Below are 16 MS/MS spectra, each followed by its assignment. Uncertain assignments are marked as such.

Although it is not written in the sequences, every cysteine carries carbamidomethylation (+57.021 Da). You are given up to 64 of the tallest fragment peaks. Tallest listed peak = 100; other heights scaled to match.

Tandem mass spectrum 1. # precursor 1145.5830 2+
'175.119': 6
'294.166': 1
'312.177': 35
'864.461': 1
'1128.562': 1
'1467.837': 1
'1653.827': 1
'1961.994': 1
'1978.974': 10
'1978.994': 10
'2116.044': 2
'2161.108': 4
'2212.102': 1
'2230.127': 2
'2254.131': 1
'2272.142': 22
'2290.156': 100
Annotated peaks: 175.119: y1 | 294.166: y2-H2O | 312.177: y2 | 864.461: y7 | 1653.827: b14 | 1978.994: b17 | 2116.044: b18 | 2161.108: y18 | 2290.156: parent
First choice: EGAIHREELVYELNPLDHR
P(correct): 0.90
Elemental formula: C100H156N30O32; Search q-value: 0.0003; Measured neutral mass: 2289.151 Da

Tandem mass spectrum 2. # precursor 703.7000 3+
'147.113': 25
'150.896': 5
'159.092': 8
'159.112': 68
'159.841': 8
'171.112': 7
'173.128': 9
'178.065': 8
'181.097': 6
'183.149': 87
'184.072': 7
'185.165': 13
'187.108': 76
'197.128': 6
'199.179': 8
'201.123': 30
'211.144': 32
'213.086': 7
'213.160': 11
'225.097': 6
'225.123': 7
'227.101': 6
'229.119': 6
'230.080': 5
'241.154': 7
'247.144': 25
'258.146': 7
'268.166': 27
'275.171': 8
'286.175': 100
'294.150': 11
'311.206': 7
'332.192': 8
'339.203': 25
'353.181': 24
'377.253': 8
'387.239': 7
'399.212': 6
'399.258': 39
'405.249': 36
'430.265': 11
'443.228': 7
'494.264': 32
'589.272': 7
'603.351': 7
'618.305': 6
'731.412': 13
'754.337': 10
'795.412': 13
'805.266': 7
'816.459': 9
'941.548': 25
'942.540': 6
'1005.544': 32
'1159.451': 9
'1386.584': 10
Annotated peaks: 147.113: y1 | 294.150: y2 | 377.253: a3 | 387.239: b3-H2O | 405.249: b3 | 430.265: y4-CH4SO | 494.264: y4 | 603.351: b5 | 731.412: y7-CH4SO | 795.412: y7 | 816.459: b7 | 941.548: y9-CH4SO | 1005.544: y9
First choice: KIYPTVNCQPLGMISLM(+15.99)K
P(correct): 0.90
Elemental formula: C93H157N23O26S3; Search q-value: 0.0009; Protein: Kininogen-1 (KNG1, P01042); Organism: Homo sapiens; Measured neutral mass: 2108.078 Da

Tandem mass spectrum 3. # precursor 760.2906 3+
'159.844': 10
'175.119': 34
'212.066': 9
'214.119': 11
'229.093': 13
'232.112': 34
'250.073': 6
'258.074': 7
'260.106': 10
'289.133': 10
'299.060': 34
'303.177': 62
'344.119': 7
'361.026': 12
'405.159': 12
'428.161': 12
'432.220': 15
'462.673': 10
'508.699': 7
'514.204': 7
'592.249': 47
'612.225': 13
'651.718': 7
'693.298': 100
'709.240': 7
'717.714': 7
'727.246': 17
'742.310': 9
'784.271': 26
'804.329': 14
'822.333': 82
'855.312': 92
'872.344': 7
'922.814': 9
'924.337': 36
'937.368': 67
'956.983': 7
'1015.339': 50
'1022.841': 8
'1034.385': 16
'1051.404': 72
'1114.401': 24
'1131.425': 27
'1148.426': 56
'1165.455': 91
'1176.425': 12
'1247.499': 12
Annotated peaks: 175.119: y1 | 214.119: int VN | 229.093: int NN | 232.112: int CV-CO | 260.106: int CV | 289.133: b2 | 303.177: y2 | 344.119: int NND | 428.161: b7²⁺ | 432.220: y3 | 592.249: y4 | 612.225: b4 | 693.298: y5 | 709.240: b5-H2O | 727.246: b5 | 784.271: b6 | 804.329: y6-H2O | 822.333: y6 | 855.312: b7 | 924.337: b15²⁺ | 937.368: y7 | 1015.339: b8 | 1034.385: y8-NH3 | 1051.404: y8 | 1114.401: b9 | 1148.426: y9-NH3 | 1165.455: y9 | 1247.499: y10-NH3
First choice: KCCYDGACVNNDETCEQR
P(correct): 0.99
Elemental formula: C86H135N29O36S4; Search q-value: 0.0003; Protein: Complement C5 (C5, P01031); Organism: Homo sapiens; Measured neutral mass: 2277.850 Da

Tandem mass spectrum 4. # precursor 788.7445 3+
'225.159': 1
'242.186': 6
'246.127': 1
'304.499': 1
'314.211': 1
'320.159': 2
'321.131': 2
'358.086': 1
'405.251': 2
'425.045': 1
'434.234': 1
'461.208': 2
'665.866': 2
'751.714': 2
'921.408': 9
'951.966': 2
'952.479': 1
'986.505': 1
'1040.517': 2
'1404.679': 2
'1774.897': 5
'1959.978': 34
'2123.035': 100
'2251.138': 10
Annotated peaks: 225.159: b2-NH3 | 242.186: b2 | 405.251: b3 | 434.234: y4 | 461.208: y8²⁺ | 665.866: b11²⁺ | 921.408: y8 | 951.966: y16²⁺ | 1404.679: y12 | 1774.897: y15 | 1959.978: y17 | 2123.035: y18 | 2251.138: y19
First choice: LKYGQTIRPICLPCTEGTTR
P(correct): 0.90
Elemental formula: C101H170N30O31S2; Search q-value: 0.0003; Protein: Complement factor B (CFB, P00751); Organism: Homo sapiens; Measured neutral mass: 2363.212 Da

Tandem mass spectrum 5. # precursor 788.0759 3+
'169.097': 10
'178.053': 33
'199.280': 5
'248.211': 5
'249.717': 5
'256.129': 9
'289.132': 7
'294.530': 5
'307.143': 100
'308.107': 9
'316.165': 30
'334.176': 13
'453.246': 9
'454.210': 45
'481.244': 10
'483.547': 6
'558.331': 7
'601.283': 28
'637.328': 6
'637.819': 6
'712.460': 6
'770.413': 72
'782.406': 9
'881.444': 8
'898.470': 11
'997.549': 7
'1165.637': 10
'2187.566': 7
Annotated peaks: 256.129: int PAS | 558.331: y5 | 770.413: y7 | 782.406: parent-NH3³⁺ | 881.444: y8-NH3 | 898.470: y8 | 997.549: y9 | 1165.637: y11
First choice: EGLGDRGEKPASPAVQPDAALQR
P(correct): 0.60
Alternative assignments: anything else [0.40]
Measured neutral mass: 2361.206 Da

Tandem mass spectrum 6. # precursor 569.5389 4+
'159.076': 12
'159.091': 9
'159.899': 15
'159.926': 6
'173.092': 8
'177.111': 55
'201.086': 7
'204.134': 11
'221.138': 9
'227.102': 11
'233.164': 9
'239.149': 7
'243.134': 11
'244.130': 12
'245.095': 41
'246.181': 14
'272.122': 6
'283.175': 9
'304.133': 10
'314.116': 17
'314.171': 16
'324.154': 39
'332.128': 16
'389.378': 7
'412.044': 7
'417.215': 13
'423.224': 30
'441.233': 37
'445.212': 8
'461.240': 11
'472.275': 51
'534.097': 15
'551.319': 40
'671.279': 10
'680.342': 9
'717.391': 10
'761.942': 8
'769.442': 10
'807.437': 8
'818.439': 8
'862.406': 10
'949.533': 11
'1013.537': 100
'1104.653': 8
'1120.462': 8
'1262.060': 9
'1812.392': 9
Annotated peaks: 159.076: b2 | 246.181: y2 | 272.122: int EAA | 314.116: int PM(+15.99)S-H2O | 314.171: int LEA | 324.154: int PPE | 332.128: int PM(+15.99)S | 423.224: int PPEV | 445.212: int IPM(+15.99)S | 461.240: int FLEA | 472.275: y4 | 551.319: y5-H2O | 671.279: b8-H2O | 769.442: y7 | 949.533: y9-CH4SO | 1013.537: y9
First choice: GTEAAGAMFLEAIPM(+15.99)SIPPEVK
P(correct): 0.60
Alternative assignments: anything else [0.40]
Measured neutral mass: 2274.126 Da

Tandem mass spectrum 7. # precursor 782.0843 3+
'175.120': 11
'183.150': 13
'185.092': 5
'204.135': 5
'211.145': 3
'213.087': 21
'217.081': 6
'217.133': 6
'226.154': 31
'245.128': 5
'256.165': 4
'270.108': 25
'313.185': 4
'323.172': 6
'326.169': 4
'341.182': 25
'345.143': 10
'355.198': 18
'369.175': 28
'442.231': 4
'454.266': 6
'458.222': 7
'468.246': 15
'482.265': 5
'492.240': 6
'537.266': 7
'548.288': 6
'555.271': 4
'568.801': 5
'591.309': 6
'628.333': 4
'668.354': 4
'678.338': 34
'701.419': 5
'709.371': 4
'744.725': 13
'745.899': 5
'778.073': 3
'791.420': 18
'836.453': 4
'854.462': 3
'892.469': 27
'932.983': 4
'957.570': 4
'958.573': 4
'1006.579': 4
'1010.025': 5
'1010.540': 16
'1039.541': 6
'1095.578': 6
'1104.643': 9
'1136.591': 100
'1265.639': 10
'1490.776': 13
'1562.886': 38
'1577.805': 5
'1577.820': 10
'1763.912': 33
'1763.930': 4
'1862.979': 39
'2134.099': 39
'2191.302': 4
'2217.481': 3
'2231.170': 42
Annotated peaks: 175.120: y1 | 183.150: a2 | 185.092: int SP | 211.145: b2 | 213.087: int PD | 217.133: int PF-CO | 226.154: int PK | 245.128: int PF | 256.165: int GVV | 270.108: int PDG | 313.185: int SPK | 326.169: b3 | 355.198: int PKE | 369.175: int PDGV | 442.231: int SPKE | 454.266: a5 | 468.246: int PDGVV | 482.265: b5 | 492.240: y3 | 568.801: y9²⁺ | 591.309: y4 | 668.354: b7 | 678.338: y5 | 745.899: y12²⁺ | 791.420: y6 | 836.453: b9-H2O | 854.462: b9 | 892.469: y7 | 1010.025: y18²⁺ | 1039.541: y8 | 1136.591: y9 | 1265.639: y10 | 1490.776: y12 | 1577.820: y13 | 1763.912: y15 | 1862.979: y16 | 2134.099: y19 | 2231.170: y20
First choice: IPDGVVSVSPKEPFTISVWMR
P(correct): 0.99
Elemental formula: C108H170N26O30S; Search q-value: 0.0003; Protein: Calsyntenin-1 (CLSTN1, O94985); Organism: Homo sapiens; Measured neutral mass: 2343.231 Da

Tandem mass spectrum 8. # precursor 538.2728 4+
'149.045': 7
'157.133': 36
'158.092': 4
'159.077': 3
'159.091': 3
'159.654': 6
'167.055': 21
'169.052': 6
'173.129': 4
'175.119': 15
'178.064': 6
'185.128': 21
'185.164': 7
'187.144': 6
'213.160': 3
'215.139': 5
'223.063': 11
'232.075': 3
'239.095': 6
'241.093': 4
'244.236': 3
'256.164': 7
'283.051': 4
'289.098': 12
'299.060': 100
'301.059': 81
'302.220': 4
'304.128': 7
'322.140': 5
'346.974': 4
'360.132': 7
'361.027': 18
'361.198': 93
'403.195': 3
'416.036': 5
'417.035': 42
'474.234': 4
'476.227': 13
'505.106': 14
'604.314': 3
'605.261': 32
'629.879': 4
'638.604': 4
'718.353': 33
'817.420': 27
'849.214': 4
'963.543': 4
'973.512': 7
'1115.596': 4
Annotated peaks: 157.133: a2 | 158.092: y1-NH3 | 159.077: int AS | 159.091: imm W | 175.119: y1 | 185.128: b2 | 185.164: int VI-CO | 213.160: int VI | 232.075: int AC | 256.164: b3 | 289.098: int CQ | 304.128: int ASY-H2O | 322.140: int ASY | 360.132: int ACQ | 361.198: y2 | 476.227: y3 | 605.261: y4 | 718.353: y5 | 817.420: y6 | 973.512: y8 | 1115.596: y10
First choice: ALASYVAACQAAGVVIEDWR
P(correct): 0.99
Elemental formula: C95H148N26O29S; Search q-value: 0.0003; Protein: IgGFc-binding protein (FCGBP, Q9Y6R7); Organism: Homo sapiens; Measured neutral mass: 2149.062 Da

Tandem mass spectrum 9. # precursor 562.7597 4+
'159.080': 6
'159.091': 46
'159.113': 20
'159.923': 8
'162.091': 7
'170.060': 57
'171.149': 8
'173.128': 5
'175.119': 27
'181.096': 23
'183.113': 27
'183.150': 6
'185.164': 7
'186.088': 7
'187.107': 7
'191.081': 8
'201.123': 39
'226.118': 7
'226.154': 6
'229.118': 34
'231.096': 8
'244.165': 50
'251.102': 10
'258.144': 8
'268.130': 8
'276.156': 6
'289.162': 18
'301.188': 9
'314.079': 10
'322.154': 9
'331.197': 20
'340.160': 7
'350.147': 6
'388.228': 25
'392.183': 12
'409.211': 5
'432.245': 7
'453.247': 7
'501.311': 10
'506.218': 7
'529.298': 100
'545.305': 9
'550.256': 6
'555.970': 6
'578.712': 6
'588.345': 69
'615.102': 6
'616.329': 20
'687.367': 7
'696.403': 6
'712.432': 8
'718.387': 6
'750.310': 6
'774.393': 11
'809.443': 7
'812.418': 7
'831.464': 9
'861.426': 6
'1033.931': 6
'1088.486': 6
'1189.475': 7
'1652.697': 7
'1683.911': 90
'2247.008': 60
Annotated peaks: 159.113: a2 | 187.107: b2 | 226.118: int AGP | 258.144: y2-H2O | 276.156: y2 | 501.311: y4 | 529.298: b6 | 588.345: y5
First choice: VSTLAGPSSDDENEEESKPEK
P(correct): 0.90
Elemental formula: C91H146N24O42; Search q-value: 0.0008; Protein: E3 ubiquitin-protein ligase HECTD1 (HECTD1, Q9ULT8); Organism: Homo sapiens; Measured neutral mass: 2247.010 Da

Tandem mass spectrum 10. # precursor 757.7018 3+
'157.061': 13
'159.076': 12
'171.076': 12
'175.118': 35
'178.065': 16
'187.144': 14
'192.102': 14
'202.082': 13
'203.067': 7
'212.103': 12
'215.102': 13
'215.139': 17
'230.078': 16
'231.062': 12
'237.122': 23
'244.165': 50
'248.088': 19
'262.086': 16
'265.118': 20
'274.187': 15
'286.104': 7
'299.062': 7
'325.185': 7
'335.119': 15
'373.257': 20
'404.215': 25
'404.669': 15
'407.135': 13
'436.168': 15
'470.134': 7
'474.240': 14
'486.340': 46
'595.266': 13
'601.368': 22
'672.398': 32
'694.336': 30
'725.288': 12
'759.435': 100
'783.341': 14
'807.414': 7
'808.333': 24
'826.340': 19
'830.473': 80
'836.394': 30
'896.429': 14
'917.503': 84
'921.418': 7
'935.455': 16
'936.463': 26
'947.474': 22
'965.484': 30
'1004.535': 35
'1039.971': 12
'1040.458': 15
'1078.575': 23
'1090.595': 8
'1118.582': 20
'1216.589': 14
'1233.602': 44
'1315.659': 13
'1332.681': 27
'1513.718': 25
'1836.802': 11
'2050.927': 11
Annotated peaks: 159.076: int SA | 175.118: y1 | 187.144: int TI-CO | 202.082: int NS | 215.102: int VD | 215.139: int TI | 230.078: int DN | 237.122: a2 | 262.086: int TC | 265.118: b2 | 274.187: y2 | 373.257: y3 | 407.135: b3-H2O | 486.340: y4 | 601.368: y5 | 672.398: y6 | 725.288: b6 | 759.435: y7 | 808.333: b7-H2O | 826.340: b7 | 830.473: y8 | 917.503: y9 | 921.418: b8-H2O | 1004.535: y10 | 1118.582: y11 | 1216.589: y12-NH3 | 1233.602: y12 | 1315.659: y13-NH3 | 1332.681: y13
First choice: YTCTAQTIVDNSSASADLVVR
P(correct): 0.99
Elemental formula: C94H155N27O36S; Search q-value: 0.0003; Protein: Contactin-1 (CNTN1, Q12860); Organism: Homo sapiens; Measured neutral mass: 2270.084 Da

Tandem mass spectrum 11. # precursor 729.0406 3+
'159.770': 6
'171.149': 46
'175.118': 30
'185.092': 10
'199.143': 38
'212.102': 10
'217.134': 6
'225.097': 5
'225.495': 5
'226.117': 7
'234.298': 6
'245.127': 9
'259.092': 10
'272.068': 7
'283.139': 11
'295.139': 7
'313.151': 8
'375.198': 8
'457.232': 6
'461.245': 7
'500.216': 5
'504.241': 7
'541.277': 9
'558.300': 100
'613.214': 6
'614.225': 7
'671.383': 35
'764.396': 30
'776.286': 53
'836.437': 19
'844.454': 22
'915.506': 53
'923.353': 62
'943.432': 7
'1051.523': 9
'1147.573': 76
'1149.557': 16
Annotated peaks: 171.149: a2 | 175.118: y1 | 199.143: b2 | 212.102: int PN | 226.117: int PQ | 245.127: y2-NH3 | 259.092: int EE | 283.139: int PNA | 457.232: b4 | 461.245: y4 | 541.277: y5-NH3 | 558.300: y5 | 671.383: y6 | 915.506: y8
First choice: VVEEPNAFGVNNPFLPQASR
P(correct): 0.90
Elemental formula: C98H149N27O30; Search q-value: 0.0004; Protein: N-acetylglucosamine-1-phosphotransferase subunit gamma (GNPTG, Q9UJJ9); Organism: Homo sapiens; Measured neutral mass: 2184.100 Da

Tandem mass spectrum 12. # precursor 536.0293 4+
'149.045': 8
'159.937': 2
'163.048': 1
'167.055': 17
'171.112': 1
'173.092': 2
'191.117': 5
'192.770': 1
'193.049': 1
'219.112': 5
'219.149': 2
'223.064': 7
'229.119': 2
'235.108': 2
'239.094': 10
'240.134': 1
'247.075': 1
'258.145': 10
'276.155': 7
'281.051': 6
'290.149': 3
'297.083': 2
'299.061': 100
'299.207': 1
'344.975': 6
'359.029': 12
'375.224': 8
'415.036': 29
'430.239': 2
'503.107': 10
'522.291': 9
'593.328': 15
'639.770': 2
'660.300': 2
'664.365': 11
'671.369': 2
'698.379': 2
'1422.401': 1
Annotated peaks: 173.092: b2 | 258.145: y2-H2O | 276.155: y2 | 290.149: int FAA | 299.207: int KAV | 375.224: y3 | 522.291: y4 | 593.328: y5 | 664.365: y6 | 671.369: b6
First choice: ATKEQLKAVMDDFAAFVEK
P(correct): 0.90
Elemental formula: C96H153N23O30S; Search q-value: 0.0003; Protein: Albumin (ALB, P02768); Organism: Homo sapiens; Measured neutral mass: 2140.088 Da

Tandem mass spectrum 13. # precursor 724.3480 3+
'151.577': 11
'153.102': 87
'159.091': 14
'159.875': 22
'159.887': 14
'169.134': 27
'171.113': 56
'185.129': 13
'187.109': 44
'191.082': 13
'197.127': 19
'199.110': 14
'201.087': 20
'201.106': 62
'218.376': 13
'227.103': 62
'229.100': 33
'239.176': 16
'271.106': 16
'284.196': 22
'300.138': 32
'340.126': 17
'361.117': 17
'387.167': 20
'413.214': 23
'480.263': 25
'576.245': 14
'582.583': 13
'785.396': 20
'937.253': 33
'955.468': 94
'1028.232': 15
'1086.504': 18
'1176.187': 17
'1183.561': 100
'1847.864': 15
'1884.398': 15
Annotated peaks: 153.102: b2-H2O | 159.091: imm W | 171.113: b2 | 284.196: b3 | 300.138: int PMA | 361.117: int CEA | 480.263: y3 | 576.245: int PMAEF | 955.468: y7 | 1086.504: y8 | 1183.561: y9
First choice: GILSCEASAVPMAEFQWFK
P(correct): 0.90
Elemental formula: C99H147N23O28S2; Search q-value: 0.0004; Protein: Opioid-binding protein/cell adhesion molecule (OPCML, Q14982); Organism: Homo sapiens; Measured neutral mass: 2170.022 Da

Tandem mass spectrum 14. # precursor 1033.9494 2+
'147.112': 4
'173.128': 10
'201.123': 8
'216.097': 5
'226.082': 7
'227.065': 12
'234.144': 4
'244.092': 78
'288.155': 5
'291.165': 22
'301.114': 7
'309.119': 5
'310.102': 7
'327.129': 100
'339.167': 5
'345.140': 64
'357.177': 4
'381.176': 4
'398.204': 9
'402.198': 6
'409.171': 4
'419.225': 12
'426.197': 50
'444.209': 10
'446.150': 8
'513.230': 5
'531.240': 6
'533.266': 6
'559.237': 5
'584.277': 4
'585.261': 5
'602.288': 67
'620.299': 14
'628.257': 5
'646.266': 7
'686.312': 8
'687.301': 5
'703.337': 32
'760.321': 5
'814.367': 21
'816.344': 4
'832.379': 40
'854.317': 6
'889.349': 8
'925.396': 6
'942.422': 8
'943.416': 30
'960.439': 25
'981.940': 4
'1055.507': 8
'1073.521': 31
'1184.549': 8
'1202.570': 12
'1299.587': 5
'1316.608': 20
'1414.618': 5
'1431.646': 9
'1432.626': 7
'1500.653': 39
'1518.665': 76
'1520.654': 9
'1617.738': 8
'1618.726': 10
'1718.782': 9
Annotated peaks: 147.112: y1 | 234.144: y2 | 291.165: y3 | 301.114: b3 | 402.198: y4-NH3 | 419.225: y4 | 533.266: y5 | 602.288: y6-H2O | 620.299: y6
First choice: GDQTVSDNELQEMSNQGSK
P(correct): 0.90
Elemental formula: C80H131N25O37S; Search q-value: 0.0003; Protein: Clusterin (CLU, P10909); Organism: Homo sapiens; Measured neutral mass: 2065.884 Da

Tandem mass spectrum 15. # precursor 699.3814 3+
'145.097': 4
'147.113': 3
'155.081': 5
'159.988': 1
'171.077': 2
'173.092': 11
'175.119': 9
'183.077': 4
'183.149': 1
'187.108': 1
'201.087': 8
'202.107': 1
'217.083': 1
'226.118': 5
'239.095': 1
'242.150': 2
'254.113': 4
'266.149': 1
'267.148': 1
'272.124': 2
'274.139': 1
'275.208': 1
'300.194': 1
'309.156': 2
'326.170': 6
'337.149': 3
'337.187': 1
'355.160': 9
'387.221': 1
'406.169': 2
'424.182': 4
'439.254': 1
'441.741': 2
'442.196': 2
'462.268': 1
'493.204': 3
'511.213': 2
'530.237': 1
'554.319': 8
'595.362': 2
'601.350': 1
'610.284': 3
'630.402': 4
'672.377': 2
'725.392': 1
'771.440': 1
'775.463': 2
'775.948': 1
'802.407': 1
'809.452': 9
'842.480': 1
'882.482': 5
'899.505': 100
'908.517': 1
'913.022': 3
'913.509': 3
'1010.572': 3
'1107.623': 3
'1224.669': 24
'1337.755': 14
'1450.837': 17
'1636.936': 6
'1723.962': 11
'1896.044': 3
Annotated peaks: 155.081: int PG | 173.092: a2 | 175.119: y1 | 183.077: b2-H2O | 187.108: int SV | 201.087: b2 | 254.113: b3-H2O | 272.124: b3 | 274.139: int SSV | 300.194: int SVL | 326.170: int PLD | 355.160: b4-H2O | 387.221: int SSVL | 439.254: int LPLD | 441.741: y8-NH3²⁺ | 442.196: b5-H2O | 630.402: y5 | 775.463: y14²⁺ | 882.482: y8-NH3 | 899.505: y8 | 1224.669: y11 | 1337.755: y12 | 1450.837: y13 | 1636.936: y15 | 1723.962: y16 | 1896.044: y18
First choice: EAATSSVLLPLDPGDRVSLR
P(correct): 0.99
Elemental formula: C90H154N26O31; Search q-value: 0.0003; Protein: Cerebellin-3 (CBLN3, Q6UW01); Organism: Homo sapiens; Measured neutral mass: 2095.122 Da

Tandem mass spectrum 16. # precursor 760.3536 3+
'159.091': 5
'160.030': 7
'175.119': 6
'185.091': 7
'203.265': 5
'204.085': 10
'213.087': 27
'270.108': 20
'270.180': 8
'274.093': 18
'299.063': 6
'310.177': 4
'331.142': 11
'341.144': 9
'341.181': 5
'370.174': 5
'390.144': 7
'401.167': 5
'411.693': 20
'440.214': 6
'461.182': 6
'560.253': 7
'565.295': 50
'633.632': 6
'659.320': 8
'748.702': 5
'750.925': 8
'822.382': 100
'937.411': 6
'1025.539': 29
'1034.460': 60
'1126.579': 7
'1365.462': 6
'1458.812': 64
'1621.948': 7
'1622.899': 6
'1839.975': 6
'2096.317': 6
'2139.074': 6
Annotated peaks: 213.087: b2-NH3 | 270.108: int GPD | 270.180: int AVV | 310.177: y2 | 331.142: int CAV | 341.144: int AGPD | 390.144: b3 | 411.693: y7²⁺ | 461.182: b4 | 560.253: b5 | 565.295: y5 | 659.320: b6 | 822.382: y7 | 937.411: y8 | 1034.460: y9
First choice: TQCAVVAGPDVFPDPCPGTYK
P(correct): 0.90
Elemental formula: C100H151N25O32S2; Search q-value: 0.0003; Protein: Adhesion G protein-coupled receptor L3 (ADGRL3, Q9HAR2); Organism: Homo sapiens; Measured neutral mass: 2278.039 Da

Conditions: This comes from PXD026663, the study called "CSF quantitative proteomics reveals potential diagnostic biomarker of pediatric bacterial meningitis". Source species: Homo sapiens. The protease here was trypsin. Acquisition was done on Q Exactive. Fragments with a clear isotope pattern were recalculated as singly charged ions.